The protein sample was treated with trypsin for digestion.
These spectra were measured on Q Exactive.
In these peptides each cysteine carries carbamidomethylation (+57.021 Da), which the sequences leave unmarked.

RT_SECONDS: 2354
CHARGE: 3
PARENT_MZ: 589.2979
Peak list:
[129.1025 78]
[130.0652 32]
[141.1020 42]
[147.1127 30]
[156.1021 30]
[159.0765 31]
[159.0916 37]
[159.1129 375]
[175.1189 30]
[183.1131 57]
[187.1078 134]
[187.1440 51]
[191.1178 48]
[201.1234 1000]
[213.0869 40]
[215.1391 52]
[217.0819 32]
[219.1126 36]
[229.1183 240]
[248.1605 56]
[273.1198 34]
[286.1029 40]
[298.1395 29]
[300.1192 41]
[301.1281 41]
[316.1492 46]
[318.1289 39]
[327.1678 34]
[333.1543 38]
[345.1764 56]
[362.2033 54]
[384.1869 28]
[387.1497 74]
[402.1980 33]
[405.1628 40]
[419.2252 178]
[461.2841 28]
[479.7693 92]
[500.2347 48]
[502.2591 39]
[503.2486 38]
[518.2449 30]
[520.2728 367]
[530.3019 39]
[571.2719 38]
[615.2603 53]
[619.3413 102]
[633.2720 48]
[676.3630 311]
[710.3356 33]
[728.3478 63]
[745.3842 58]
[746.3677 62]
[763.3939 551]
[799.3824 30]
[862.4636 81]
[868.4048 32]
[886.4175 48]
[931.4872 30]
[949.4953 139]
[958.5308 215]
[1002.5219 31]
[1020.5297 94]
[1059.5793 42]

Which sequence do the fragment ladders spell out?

A neutral mass of 1764.872 Da follows from the precursor at m/z 589.2979 with charge 3+.

y ladder (C-terminus first), start = water + proton (19.018):
y1 147.1127: +128.0949 = K
y2 248.1605: +101.0478 = T
y3 362.2033: +114.0428 = N
y4 419.2252: +57.0219 = G
y5 520.2728: +101.0476 = T
y6 619.3413: +99.0685 = V
y7 676.3630: +57.0217 = G
y8 763.3939: +87.0309 = S
y9 862.4636: +99.0697 = V
y10 949.4953: +87.0317 = S
y11 1020.5297: +71.0344 = A
Whole peptide (MH+) minus the last y ion: 745.35 = unidentified residues

b ladder from the N-terminus, baseline proton = 1.007:
b2 229.1183: +228.1110 = tentatively D + L/I, or E + V, or M + P, order unknown
b3 316.1492: +87.0309 = S
b 633.2720: +317.1228 = tentatively M + W, order unknown

Joining the ladders at b 633.2720 and y 1020.5297: 113.08 = L/I

These singly charged ions give only part of the sequence: {228.1110}S{317.1228}LASVSGVTGNTK. Mass does not tell L from I, so L stands for either.

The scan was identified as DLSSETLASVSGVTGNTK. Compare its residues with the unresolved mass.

The gap of 228.1110 is DL, calculated 228.111.
The gap of 317.1228 is SET, calculated 317.122.
Its calculated mass is 1764.874 Da, and the precursor gives 1764.872.

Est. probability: 99%
What each peak is: 129.10 = y1-H2O | 147.11 = y1 | 159.08 = int(AS) | 159.11 = int(SV-CO) | 187.11 = int(SV) | 187.14 = int(TL-CO) | 201.12 = a2 | 215.14 = int(TL) | 217.08 = int(SE) | 229.12 = b2 | 248.16 = y2 | 273.12 = int(TGN) | 298.14 = b3-H2O | 300.12 = int(SET-H2O) | 316.15 = b3 | 318.13 = int(SET) | 345.18 = y3-NH3 | 362.20 = y3 | 402.20 = y4-NH3 | 405.16 = int(SSET) | 419.23 = y4 | 502.26 = y5-H2O | 503.25 = y5-NH3 | 520.27 = y5 | 615.26 = b6-H2O | 619.34 = y6 | 633.27 = b6 | 676.36 = y7 | 728.35 = b7-H2O | 745.38 = y8-H2O | 763.39 = y8 | 799.38 = b8-H2O | 862.46 = y9 | 886.42 = b9-H2O | 931.49 = y10-H2O | 949.50 = y10 | 1002.52 = y11-H2O | 1020.53 = y11